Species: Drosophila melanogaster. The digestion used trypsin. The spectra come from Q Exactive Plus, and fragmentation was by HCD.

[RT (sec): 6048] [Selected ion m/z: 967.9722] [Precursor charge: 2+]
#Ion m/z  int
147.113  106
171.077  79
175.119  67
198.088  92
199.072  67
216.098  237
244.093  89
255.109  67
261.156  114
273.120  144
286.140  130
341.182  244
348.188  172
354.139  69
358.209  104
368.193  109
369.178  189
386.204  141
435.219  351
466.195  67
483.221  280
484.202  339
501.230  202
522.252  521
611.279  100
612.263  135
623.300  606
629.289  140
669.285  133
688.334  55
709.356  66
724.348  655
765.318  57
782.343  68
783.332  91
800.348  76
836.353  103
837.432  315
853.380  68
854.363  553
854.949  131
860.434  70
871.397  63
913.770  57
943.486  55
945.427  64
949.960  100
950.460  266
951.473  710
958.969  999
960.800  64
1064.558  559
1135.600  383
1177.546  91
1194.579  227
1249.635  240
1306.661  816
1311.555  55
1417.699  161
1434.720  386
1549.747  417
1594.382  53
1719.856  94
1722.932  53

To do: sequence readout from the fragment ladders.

For the precursor at m/z 967.9722 in charge state 2+, the neutral mass is 1933.930 Da.

y series, read from the C-terminus, beginning at water plus a proton (19.018):
y1 147.113: +128.095 = K
y2 261.156: +114.043 = N
y3 348.188: +87.032 = S
y4 435.219: +87.031 = S
y5 522.252: +87.033 = S
y6 623.300: +101.048 = T
y7 724.348: +101.048 = T
y8 837.432: +113.084 = L/I
y9 951.473: +114.041 = N
y10 1064.558: +113.085 = L/I
y11 1135.600: +71.042 = A
y12 1249.635: +114.035 = N
y13 1306.661: +57.026 = G
y14 1434.720: +128.059 = Q
y15 1549.747: +115.027 = D
y17 1719.856: +170.109 = tentatively A + V, or G + L/I, order unknown
Delta mass, final y ion to intact peptide (MH+): 215.08 = tentatively N + T, or Q + S, order unknown

b ladder as read from the N-terminus, with a proton (1.007) as the base:
b2 216.098: +215.091 = tentatively N + T, or Q + S, order unknown
b3 273.120: +57.022 = G
b4 386.204: +113.084 = L/I
b5 501.230: +115.026 = D
b6 629.289: +128.059 = Q
b8 800.348: +171.059 = tentatively G + N, order unknown
b9 871.397: +71.049 = A

Result: [215.091 Da]GLDQGNALNLTTSSSNK, incomplete where a mass is shown. I and L are not distinguished.

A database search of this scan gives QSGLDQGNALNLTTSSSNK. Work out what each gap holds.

The gap of 215.091 is QS, calculated 215.091.
Total: 1933.934 Da calculated, 1933.930 Da from the precursor.

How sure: very high, 99%
Fragment assignments: 147.113 = y1 | 198.088 = b2-H2O | 199.072 = b2-NH3 | 216.098 = b2 | 244.093 = int(DQ) | 255.109 = b3-H2O | 261.156 = y2 | 273.120 = b3 | 286.140 = int(GLD) | 348.188 = y3 | 358.209 = a4 | 368.193 = b4-H2O | 369.178 = b4-NH3 | 386.204 = b4 | 435.219 = y4 | 483.221 = b5-H2O | 484.202 = b5-NH3 | 501.230 = b5 | 522.252 = y5 | 611.279 = b6-H2O | 612.263 = b6-NH3 | 623.300 = y6 | 629.289 = b6 | 669.285 = b7-NH3 | 709.356 = y14-NH3^2+ | 724.348 = y7 | 782.343 = b8-H2O | 783.332 = b8-NH3 | 800.348 = b8 | 837.432 = y8 | 853.380 = b9-H2O | 854.363 = b9-NH3 | 860.434 = y17^2+ | 871.397 = b9 | 951.473 = y9 | 958.969 = precursor-H2O^2+ | 1064.558 = y10 | 1135.600 = y11 | 1194.579 = b12-NH3 | 1249.635 = y12 | 1306.661 = y13 | 1417.699 = y14-NH3 | 1434.720 = y14 | 1549.747 = y15 | 1719.856 = y17